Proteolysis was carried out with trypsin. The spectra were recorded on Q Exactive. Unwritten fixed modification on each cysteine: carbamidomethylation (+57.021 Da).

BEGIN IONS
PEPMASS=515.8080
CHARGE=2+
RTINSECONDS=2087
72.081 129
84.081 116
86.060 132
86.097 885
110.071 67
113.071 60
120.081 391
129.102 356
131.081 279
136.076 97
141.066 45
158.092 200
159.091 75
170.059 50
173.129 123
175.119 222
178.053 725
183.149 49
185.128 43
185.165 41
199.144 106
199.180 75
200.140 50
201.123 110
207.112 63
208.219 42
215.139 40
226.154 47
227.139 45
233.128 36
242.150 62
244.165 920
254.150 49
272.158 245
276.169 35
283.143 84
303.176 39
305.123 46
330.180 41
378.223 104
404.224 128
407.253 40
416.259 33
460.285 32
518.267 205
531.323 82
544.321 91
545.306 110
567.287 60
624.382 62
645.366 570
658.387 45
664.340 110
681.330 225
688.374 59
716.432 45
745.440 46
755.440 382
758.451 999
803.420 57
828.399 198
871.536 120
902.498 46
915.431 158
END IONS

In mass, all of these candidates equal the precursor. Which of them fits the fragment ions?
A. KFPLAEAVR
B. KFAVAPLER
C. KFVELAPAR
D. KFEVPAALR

A, peptide KFPLAEAVR. b and y ions matched: 7 for A, 5 for B, 5 for C and 5 for D.

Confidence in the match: secure, 99%
Peaks accounted for: 86.097 (immonium L/I) | 120.081 (immonium F) | 755.440 (y(7)) | 175.119 (y(1)) | 158.092 (y(1)-NH3) | 72.081 (immonium V) | 84.081 (immonium K-NH3) | 545.306 (y(5)) | 378.223 (y(7)++) | 902.498 (y(8)) | 658.387 (y(6)) | 276.169 (b(2))
Likely interfering peptide: LSFYNTGAR (2+, m/z 514.76): 201.123 (b(2)) | 303.176 (y(3)) | 404.224 (y(4)) | 518.267 (y(5)) | 681.330 (y(6)) | 828.399 (y(7)) | 915.431 (y(8))